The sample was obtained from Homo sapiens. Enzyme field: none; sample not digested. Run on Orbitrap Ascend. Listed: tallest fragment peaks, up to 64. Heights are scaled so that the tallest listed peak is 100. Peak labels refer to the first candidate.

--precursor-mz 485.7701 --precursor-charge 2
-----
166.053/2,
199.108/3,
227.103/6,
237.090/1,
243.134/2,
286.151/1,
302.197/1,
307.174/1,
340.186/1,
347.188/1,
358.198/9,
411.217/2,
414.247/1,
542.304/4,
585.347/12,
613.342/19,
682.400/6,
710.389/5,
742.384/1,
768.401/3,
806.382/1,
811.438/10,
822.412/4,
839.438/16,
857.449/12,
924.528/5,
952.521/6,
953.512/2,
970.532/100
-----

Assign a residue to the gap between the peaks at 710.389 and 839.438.
Difference 129.049, in line with glutamate (E) (residue mass 129.043).

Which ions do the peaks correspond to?
y3 +PEL (358.198), b2 +RE (286.151), b3 +K (414.247), b4 +Q (542.304), b5 +A (613.342), b5^2 (307.174), b6 +P (710.389), b7 +E (839.438), y2-H2O (243.134), y3-H2O (340.186), b6-NH3^2 (347.188), b7-NH3 (822.412), a5 (585.347), a6 (682.400), a7 (811.438), parent (970.532)

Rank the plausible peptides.
REKQAPEL
Assignment confidence: 99%

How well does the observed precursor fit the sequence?
The computed m/z is 485.7694; the error is therefore +1.3 ppm.

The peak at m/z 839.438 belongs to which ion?
The signal at m/z 839.438 is annotated b7: the first 7 residues (REKQAPE), charge 1+.

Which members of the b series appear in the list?
b2, b3, b4, b5, b6 and b7.

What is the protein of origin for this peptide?
DNA fragmentation factor subunit alpha (DFFA, O00273), residues 246 to 253.